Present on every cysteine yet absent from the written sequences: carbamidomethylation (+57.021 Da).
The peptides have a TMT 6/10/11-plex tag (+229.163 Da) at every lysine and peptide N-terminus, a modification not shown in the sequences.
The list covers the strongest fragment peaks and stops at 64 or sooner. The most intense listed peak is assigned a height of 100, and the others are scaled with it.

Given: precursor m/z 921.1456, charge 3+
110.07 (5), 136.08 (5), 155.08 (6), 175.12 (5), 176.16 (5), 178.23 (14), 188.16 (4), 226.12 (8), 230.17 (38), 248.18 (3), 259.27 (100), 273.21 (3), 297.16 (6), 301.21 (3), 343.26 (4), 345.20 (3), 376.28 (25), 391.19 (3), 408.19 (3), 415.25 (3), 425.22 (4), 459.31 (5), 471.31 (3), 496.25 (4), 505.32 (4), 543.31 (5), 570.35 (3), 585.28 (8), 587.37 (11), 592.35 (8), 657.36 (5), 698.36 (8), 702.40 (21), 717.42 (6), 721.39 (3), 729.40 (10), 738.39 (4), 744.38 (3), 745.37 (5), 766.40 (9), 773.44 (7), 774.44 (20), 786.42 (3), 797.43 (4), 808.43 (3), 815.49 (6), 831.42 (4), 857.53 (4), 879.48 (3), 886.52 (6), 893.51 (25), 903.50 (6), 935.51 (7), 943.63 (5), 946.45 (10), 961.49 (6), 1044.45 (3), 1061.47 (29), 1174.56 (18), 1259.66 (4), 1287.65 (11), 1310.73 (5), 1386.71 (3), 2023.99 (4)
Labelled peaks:
y1	376.28
y4	766.40
y5	879.48
b1	301.21
b2	415.25
b3	543.31
b4	657.36
b5	744.38
b6	831.42
b7	946.45
b8	1061.47
b9	1174.56
b10	1287.65
b11	1386.71
y2-64	459.31
y3-64	587.37
y4-64	702.40
y6-64	886.52
y10-18	1259.66
y11-64	1310.73
b8-17	1044.45
a1	273.21
internal-PGA	226.12
internal-PGAA	297.16
internal-PGAAQ	425.22
internal-PGAAQA	496.25
cleaved tag	230.17
Likeliest peptide: ANQNSSN(+0.98)DLLVPGAAQAIDQM(+15.99)K selected as M+1
ID confidence: 90%
Lower-ranked matches: none found
Intensity explained: 44% | Backbone bonds with an ion: 14 of 21 | Species: Bacillus subtilis | Measured neutral mass: 2760.415 Da (M+1 peak) | Residues the ladder does not order: P12-A17, D19-M21

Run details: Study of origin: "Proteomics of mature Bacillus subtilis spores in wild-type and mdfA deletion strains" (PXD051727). Derived from Bacillus subtilis PY79. Conditions of this sample: strain: PY79; material: mature spores; extract: high pH reversed-phase peptide fraction; fraction: 2. Digestion: trypsin. The data come from Orbitrap Fusion.